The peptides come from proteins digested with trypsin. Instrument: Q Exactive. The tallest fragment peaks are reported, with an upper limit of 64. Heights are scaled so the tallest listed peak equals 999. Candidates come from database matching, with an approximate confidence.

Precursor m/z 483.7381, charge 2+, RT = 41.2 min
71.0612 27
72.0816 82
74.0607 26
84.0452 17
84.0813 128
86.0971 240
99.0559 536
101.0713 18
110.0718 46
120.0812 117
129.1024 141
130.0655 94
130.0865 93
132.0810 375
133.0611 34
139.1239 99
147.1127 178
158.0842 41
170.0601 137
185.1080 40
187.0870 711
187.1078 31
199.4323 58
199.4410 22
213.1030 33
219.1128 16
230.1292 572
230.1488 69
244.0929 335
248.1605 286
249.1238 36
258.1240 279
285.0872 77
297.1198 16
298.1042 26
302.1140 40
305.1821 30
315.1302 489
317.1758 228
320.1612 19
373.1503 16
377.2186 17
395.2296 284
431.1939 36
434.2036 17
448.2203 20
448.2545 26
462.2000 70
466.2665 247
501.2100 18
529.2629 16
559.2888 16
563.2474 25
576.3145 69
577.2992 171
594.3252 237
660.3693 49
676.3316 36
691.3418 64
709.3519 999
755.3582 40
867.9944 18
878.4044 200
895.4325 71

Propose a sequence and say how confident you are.
AWDQAFTK
Chance of being right: 99%

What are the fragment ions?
[(709.3519, "y6"), (230.1292, "a2"), (315.1302, "internal-DQA"), (244.0929, "internal-DQ"), (248.1605, "y2"), (395.2296, "y3"), (258.1240, "b2"), (466.2665, "y4"), (594.3252, "y5"), (878.4044, "y7-NH3"), (147.1127, "y1"), (577.2992, "y5-NH3"), (129.1024, "y1-H2O"), (84.0813, "imm K-NH3"), (120.0812, "imm F"), (130.0865, "y1-NH3"), (895.4325, "y7"), (462.2000, "internal-DQAF"), (576.3145, "y5-H2O"), (230.1488, "y2-H2O"), (691.3418, "y6-H2O"), (302.1140, "internal-WD"), (249.1238, "internal-FT"), (74.0607, "imm T"), (448.2545, "y4-H2O"), (448.2203, "y7^2"), (320.1612, "internal-AFT"), (101.0713, "imm Q"), (501.2100, "b4"), (377.2186, "y3-H2O"), (84.0452, "imm Q-NH3"), (219.1128, "internal-AF"), (373.1503, "b3")]

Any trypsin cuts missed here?
None were missed.

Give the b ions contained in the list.
b2, b3 and b4.

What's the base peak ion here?
Assignment for m/z 709.3519: y6, i.e. the last 6 residues (DQAFTK), charge 1+.

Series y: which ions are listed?
y1, y2, y3, y4, y5, y6 and y7.